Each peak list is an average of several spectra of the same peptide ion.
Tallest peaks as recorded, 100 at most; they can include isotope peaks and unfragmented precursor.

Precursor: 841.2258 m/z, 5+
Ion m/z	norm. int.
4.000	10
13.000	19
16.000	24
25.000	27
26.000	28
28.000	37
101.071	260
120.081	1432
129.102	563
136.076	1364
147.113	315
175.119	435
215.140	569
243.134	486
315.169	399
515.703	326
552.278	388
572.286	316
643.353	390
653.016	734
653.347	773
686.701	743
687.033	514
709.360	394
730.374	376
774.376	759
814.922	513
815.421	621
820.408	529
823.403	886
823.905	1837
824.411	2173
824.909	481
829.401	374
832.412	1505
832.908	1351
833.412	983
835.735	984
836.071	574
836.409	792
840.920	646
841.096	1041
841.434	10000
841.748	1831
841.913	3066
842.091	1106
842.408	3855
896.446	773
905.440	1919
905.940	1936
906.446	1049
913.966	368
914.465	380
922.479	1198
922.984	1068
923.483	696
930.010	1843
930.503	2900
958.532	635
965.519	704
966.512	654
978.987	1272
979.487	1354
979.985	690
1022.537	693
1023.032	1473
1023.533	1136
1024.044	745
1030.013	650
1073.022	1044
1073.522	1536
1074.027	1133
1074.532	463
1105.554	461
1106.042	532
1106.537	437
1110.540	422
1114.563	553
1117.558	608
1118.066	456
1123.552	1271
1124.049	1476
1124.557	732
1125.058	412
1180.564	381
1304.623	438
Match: TANTKDVSNKILTNQTNLTSTFYTGAIGHDVSTGVEFTR
Assignment confidence: fairly confident, 90%
Not ruled out: none close
Mods: none | Theoretical neutral mass: 4201.0927 Da | Matched intensity: 30%
Assignments:
m/z 101.071: imm(Q)
m/z 120.081: imm(F)
m/z 136.076: imm(Y)
m/z 175.119: y1
m/z 215.140: LT internal
m/z 552.278: y4
m/z 643.353: b12++
m/z 653.016: b18+++
m/z 653.347: b18+++ M+1
m/z 686.701: b19+++
m/z 687.033: b19+++ M+1
m/z 709.360: y13++
m/z 730.374: b7
m/z 814.922: b15++
m/z 815.421: b15++ M+1
m/z 823.905: y16++
m/z 824.411: y16++ M+1
m/z 824.909: y16++ M+2
m/z 896.446: y8
m/z 905.440: y17++
m/z 905.940: y17++ M+1
m/z 906.446: y17++ M+2
m/z 913.966: b17-NH3++
m/z 914.465: b17-NH3++ M+1
m/z 922.479: b17++
m/z 922.984: b17++ M+1
m/z 923.483: b17++ M+2
m/z 1110.540: y10
m/z 1114.563: b21-H2O++
m/z 1304.623: y12

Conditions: The sample derives from Escherichia coli. Fragmentation by HCD.